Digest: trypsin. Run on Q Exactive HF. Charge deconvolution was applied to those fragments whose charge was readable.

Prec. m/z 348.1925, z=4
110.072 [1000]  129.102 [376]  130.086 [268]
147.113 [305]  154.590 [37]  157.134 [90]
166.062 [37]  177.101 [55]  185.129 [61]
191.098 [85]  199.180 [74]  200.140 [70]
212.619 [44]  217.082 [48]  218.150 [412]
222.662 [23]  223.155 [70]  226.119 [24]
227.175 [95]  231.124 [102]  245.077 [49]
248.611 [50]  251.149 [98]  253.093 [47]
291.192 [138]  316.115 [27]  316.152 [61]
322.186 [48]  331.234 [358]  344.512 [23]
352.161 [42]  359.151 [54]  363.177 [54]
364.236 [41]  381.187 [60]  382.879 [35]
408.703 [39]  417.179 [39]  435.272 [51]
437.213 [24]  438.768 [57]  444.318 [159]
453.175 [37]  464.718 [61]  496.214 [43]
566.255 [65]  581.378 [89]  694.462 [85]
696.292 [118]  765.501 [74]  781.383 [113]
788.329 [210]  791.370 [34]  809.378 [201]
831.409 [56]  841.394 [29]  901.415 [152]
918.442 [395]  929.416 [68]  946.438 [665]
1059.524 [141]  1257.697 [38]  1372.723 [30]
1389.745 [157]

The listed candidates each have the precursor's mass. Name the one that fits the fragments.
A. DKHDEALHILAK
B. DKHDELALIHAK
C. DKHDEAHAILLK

Best fit: A
For the b and y ions, the match counts are 19 for A, 11 for B and 10 for C.

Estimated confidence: 99%
Interpreted peaks:
m/z 147.113: y1
m/z 218.150: y2
m/z 331.234: y3
m/z 444.318: y4
m/z 222.662: y4(2+)
m/z 581.378: y5
m/z 291.192: y5(2+)
m/z 694.462: y6
m/z 765.501: y7
m/z 382.879: y10(3+)
m/z 381.187: b3
m/z 191.098: b3(2+)
m/z 496.214: b4
m/z 248.611: b4(2+)
m/z 696.292: b6
m/z 809.378: b7
m/z 946.438: b8
m/z 316.152: b8(3+)
m/z 1059.524: b9
m/z 129.102: y1-H2O
m/z 130.086: y1-NH3
m/z 200.140: y2-H2O
m/z 438.768: y8-H2O(2+)
m/z 1257.697: y11-NH3
m/z 226.119: b2-H2O
m/z 363.177: b3-H2O
m/z 791.370: b7-H2O
m/z 929.416: b8-NH3
m/z 464.718: b8-H2O(2+)
m/z 781.383: a7
m/z 918.442: a8
m/z 1389.745: prec
m/z 157.134: internal AL-CO
m/z 185.129: internal AL
m/z 199.180: internal IL-CO
m/z 217.082: internal DE-CO
m/z 223.155: internal LH-CO
m/z 227.175: internal IL
m/z 245.077: internal DE
m/z 251.149: internal LH
m/z 253.093: internal HD
m/z 316.115: internal DEA
m/z 322.186: internal ALH
m/z 364.236: internal LHI
m/z 435.272: internal ALHI
m/z 453.175: internal HDEA
m/z 110.072: immonium H